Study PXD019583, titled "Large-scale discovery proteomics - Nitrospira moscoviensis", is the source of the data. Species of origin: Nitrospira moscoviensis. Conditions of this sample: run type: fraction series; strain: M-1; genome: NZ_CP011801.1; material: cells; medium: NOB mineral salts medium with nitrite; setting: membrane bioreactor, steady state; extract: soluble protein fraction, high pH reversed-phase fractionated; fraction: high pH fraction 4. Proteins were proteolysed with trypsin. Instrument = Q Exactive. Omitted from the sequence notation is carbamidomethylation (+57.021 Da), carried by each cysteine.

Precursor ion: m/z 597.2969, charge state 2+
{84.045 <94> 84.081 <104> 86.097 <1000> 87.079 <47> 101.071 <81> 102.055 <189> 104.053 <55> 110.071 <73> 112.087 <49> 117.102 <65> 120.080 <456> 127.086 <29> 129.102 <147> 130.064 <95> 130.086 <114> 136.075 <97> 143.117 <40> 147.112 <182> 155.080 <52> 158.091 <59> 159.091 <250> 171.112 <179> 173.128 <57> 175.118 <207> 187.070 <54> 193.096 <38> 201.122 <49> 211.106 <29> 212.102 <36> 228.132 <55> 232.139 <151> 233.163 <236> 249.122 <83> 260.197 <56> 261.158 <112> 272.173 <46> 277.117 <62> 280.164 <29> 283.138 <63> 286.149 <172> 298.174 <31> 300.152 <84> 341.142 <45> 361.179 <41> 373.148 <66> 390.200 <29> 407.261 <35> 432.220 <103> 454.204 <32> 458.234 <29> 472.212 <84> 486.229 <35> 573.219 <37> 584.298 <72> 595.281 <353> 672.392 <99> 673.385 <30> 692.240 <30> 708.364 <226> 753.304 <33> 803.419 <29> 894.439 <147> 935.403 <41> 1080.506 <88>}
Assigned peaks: y1 (175.12) | y2 (232.14) | y3 (361.18) | y4 (432.22) | y5 (595.28) | y6 (708.36) | y7 (894.44) | y9 (1080.51) | b2 (171.11) | b3 (300.15) | b4 (486.23) | y1-NH3 (158.09) | a2 (143.12) | a4 (458.23) | int(GE) (187.07) | int(GEW) (373.15) | Imm-E-H2O (84.05) | Imm-L/I (86.10) | Imm-E (102.06) | Imm-R-NH3 (112.09) | Imm-Y (136.08) | Imm-W (159.09)
Proposed peptide: LGEWLYAEGR
Probability correct: 0.99
Lower-ranked matches: none close
Mods: none
Molecular formula: C55H80N14O16
Monoisotopic mass: 1192.5877 Da
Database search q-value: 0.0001
Source protein: CinA-like protein (cinA, A0A0K2GDC1)
Position in protein: 260-269
Taxon: Nitrospira moscoviensis
Measured neutral mass: 1192.579 Da